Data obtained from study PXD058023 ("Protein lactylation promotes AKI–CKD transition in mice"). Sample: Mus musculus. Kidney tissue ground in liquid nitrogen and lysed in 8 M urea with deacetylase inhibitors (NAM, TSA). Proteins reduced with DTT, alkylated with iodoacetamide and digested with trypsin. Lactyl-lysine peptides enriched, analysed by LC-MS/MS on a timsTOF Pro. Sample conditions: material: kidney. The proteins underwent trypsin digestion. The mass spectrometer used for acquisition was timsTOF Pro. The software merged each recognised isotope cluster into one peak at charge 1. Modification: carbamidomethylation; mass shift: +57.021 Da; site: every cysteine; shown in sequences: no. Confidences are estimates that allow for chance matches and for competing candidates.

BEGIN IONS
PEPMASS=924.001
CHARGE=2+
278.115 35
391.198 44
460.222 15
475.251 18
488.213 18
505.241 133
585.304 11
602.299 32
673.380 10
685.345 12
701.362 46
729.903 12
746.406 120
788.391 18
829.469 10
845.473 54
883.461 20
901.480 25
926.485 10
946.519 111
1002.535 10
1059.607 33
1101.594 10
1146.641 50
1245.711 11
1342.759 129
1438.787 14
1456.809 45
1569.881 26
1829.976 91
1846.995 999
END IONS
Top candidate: YNINPVSLTVGK[hydroxyisobutyryl]QEAK (confidence 90%)
Elemental formula: C82H135N21O27 | Precursor neutral mass: 1845.987 Da | Order taken from the database: Y1-N2, G11-K12, Q13-K16
Matched peaks:
475.251,y4
746.406,y6
845.473,y7
946.519,y8
1059.607,y9
1146.641,y10
1245.711,y11
1342.759,y12
1456.809,y13
1569.881,y14
278.115,b2
391.198,b3
505.241,b4
602.299,b5
701.362,b6
788.391,b7
901.480,b8
1002.535,b9
1101.594,b10
1438.787,y13-H2O
488.213,b4-NH3
883.461,b8-H2O
1846.995,prec